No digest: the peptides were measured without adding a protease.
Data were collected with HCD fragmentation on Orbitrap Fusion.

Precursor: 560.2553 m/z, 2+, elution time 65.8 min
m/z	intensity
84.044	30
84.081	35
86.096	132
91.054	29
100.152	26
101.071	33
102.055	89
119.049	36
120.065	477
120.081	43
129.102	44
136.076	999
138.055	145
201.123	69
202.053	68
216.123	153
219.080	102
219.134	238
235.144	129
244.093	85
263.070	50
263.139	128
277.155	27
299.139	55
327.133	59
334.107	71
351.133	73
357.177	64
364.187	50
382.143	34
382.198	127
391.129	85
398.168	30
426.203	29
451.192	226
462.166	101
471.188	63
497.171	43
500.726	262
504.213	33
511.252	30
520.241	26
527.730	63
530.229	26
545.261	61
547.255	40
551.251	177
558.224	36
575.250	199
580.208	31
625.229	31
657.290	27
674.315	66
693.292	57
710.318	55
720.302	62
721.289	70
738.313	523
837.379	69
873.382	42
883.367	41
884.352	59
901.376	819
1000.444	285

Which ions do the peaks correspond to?
120.07,y_1 +T
219.13,y_2 +V
382.20,y_3 +Y
545.26,y_4 +Y
219.08,b_2 +AM(+15.99)
334.11,b_3 +D
462.17,b_4 +Q
575.25,b_5 +L
738.31,b_6 +Y
901.38,b_7 +Y
1000.44,b_8 +V
102.06,y_1-H2O
201.12,y_2-H2O
364.19,y_3-H2O
398.17,b_4-CH4SO
511.25,b_5-CH4SO
558.22,b_5-NH3
674.32,b_6-CH4SO
720.30,b_6-H2O
721.29,b_6-NH3
837.38,b_7-CH4SO
883.37,b_7-H2O
884.35,b_7-NH3
547.26,a_5
710.32,a_6
873.38,a_7
551.25,prec-H2O^2
235.14,internal YV-CO
244.09,internal DQ
263.07,internal M(+15.99)D
263.14,internal YV
277.16,internal LY
299.14,internal YY-CO
327.13,internal YY
357.18,internal DQL
391.13,internal M(+15.99)DQ
426.20,internal YYV
504.21,internal M(+15.99)DQL
520.24,internal DQLY
84.04,immonium Q-NH3
86.10,immonium L/I
101.07,immonium Q
136.08,immonium Y

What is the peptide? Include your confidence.
AM(+15.99)DQLYYVT
Match confidence: very strong, 99%
Not ruled out: -

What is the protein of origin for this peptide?
Guanylate-binding protein 1 (GBP1, P32455), residues 138 to 146; it is shared, with other genes numbering 1.

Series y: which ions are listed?
y1, y2, y3 and y4.